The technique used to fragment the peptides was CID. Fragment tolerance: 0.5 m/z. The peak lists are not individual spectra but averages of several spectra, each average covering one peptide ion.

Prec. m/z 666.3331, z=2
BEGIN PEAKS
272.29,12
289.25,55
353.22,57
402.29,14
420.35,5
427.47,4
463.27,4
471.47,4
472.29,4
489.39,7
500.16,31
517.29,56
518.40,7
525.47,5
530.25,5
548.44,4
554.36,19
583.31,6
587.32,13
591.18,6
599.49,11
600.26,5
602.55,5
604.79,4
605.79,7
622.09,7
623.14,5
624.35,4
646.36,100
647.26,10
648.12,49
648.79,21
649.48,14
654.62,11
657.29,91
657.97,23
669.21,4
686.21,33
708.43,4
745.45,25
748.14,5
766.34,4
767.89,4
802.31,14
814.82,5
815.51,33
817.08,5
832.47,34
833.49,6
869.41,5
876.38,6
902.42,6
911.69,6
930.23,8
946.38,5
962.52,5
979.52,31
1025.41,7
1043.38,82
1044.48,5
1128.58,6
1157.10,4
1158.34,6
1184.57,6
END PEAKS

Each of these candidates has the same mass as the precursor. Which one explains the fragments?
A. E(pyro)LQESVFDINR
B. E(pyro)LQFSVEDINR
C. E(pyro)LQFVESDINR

The answer is E(pyro)LQFSVEDINR, option B.

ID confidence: confident, 99%
Peak annotations: 289.25 is y2; 402.29 is y3; 517.29 is y4; 646.36 is y5; 745.45 is y6; 832.47 is y7; 979.52 is y8; 554.36 is y9++; 353.22 is b3; 500.16 is b4; 587.32 is b5; 815.51 is b7; 962.52 is y8-NH3; 472.29 is a4; 902.42 is a8; 657.29 is prec-H2O++; 518.40 is y4 13C; 647.26 is y5 13C; 833.49 is y7 13C